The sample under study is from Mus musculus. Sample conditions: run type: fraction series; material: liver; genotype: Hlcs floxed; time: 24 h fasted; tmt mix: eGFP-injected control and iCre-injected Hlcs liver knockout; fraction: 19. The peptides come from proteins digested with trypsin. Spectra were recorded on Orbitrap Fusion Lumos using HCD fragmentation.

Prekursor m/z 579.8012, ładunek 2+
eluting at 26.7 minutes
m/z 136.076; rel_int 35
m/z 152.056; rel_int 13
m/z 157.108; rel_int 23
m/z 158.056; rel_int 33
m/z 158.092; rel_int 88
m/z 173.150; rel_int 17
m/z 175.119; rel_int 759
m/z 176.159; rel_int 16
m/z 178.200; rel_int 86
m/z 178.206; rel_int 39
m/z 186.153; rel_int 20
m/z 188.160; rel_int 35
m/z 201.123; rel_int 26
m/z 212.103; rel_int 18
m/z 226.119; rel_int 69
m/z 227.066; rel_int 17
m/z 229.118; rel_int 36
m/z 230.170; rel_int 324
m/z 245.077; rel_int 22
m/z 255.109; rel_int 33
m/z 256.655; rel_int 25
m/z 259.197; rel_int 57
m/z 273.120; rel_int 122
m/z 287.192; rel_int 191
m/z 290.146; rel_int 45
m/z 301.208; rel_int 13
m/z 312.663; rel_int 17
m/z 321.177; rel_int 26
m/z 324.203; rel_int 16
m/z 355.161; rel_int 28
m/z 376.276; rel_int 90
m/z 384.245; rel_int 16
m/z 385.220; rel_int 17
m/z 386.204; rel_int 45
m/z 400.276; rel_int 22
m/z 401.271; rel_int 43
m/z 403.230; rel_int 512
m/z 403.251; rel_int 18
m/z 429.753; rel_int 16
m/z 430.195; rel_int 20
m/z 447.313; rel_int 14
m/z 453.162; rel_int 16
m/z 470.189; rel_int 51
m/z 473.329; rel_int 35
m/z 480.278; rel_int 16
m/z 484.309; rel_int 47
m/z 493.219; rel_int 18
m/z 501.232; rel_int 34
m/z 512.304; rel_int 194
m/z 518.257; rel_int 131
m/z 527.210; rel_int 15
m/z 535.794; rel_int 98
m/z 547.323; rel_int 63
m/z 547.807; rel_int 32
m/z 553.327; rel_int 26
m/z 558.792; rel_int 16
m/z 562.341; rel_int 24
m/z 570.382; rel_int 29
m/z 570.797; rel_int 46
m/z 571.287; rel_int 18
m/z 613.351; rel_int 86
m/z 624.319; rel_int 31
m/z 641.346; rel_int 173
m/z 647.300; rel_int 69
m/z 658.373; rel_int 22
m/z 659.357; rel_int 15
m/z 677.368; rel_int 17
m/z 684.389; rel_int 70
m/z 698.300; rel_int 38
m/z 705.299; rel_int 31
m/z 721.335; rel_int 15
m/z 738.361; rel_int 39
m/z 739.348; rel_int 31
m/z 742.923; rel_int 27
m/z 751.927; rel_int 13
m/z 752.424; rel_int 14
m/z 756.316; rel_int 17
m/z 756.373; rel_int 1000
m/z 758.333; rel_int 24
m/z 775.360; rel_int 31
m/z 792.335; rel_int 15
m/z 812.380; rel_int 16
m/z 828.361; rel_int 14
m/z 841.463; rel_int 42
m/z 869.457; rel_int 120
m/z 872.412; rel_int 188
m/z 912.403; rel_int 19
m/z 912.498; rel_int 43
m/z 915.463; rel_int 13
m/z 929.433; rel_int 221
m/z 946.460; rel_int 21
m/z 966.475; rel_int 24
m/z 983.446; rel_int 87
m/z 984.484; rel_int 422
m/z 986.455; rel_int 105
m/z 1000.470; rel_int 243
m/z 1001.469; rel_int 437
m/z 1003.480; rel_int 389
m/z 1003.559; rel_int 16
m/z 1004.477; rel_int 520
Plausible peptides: {"[+229.1629]-GPQEDLDR": "99%"}
Mods: a TMT 6/10/11-plex tag on the N-terminus | Chemical formula: C45[13C]4H80N13[15N]O18 | Monoisotopic mass: 1157.5880 Da | Error: -0.1 ppm | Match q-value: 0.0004 | Source protein: Malonyl-CoA-acyl carrier protein transacylase, mitochondrial (Mcat, Q8R3F5) | Neutral mass: 1157.588 Da
Fragment annotation: 175.119 y1 | 290.146 y2 | 403.230 y3 | 518.257 y4 | 647.300 y5 | 775.360 y6 | 872.412 y7 | 287.192 b1 | 384.245 b2 | 512.304 b3 | 641.346 b4 | 756.373 b5 | 869.457 b6 | 984.484 b7 | 157.108 y1-H2O | 158.092 y1-NH3 | 273.120 y2-NH3 | 385.220 y3-H2O | 386.204 y3-NH3 | 501.232 y4-NH3 | 758.333 y6-NH3 | 624.319 b4-NH3 | 738.361 b5-H2O | 739.348 b5-NH3 | 966.475 b7-H2O | 259.197 a1 | 484.309 a3 | 613.351 a4 | 841.463 a6 | 570.797 precursor-H2O++ | 571.287 precursor-NH3++ | 201.123 int DL-CO | 226.119 int PQ | 227.066 int ED-H2O | 229.118 int DL | 245.077 int ED | 355.161 int PQE | 470.189 int PQED | 698.300 int PQEDLD | 230.170 cleaved tag